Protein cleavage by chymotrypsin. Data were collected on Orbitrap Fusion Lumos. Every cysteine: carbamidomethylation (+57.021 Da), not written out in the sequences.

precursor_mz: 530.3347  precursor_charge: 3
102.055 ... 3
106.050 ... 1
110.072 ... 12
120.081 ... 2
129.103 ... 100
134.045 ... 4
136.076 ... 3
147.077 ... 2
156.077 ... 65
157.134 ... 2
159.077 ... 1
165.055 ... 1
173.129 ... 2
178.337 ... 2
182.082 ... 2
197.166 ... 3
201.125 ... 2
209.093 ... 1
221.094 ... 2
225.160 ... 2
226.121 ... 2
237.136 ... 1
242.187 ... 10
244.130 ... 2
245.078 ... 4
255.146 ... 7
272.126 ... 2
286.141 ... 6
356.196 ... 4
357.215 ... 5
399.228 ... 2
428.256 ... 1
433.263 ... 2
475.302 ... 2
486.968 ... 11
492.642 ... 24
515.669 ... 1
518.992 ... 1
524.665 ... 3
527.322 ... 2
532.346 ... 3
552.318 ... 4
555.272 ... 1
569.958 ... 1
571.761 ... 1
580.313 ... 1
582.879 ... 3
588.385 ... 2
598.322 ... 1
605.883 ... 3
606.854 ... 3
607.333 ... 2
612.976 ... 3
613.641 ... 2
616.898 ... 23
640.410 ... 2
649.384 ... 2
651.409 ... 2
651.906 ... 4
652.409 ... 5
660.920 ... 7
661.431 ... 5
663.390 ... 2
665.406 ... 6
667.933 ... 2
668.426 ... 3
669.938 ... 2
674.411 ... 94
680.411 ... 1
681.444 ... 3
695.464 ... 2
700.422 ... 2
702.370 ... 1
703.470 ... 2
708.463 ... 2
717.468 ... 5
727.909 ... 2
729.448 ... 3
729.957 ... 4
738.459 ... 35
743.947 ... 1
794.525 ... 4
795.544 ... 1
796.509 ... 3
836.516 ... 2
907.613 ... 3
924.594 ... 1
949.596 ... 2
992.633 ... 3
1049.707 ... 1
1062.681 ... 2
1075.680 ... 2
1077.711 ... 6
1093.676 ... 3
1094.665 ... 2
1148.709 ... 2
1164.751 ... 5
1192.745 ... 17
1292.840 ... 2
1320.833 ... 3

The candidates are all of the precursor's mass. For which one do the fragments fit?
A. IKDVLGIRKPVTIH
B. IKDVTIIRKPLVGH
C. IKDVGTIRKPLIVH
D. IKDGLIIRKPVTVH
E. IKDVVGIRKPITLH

(D)

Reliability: 99%
Fragment annotation:
110.072,immonium H
156.077,y1
173.129,internal-VT-CO
201.125,internal-VT
225.160,b2-NH3
237.136,y2-H2O
242.187,b2
244.130,internal-KD
255.146,y2
286.141,internal-DGL
356.196,y3
357.215,b3
399.228,internal-DGLI
475.302,y8²⁺
492.642,y13³⁺
524.665,precursor-NH3³⁺
527.322,b5
552.318,y5
588.385,y10²⁺
616.898,y11²⁺
640.410,b6
663.390,y6-NH3
665.406,y12-H2O²⁺
667.933,b12²⁺
674.411,y12²⁺
680.411,y6
708.463,b13-H2O²⁺
717.468,b13²⁺
729.448,y13-H2O²⁺
738.459,y13²⁺
836.516,y7
949.596,y8
1062.681,y9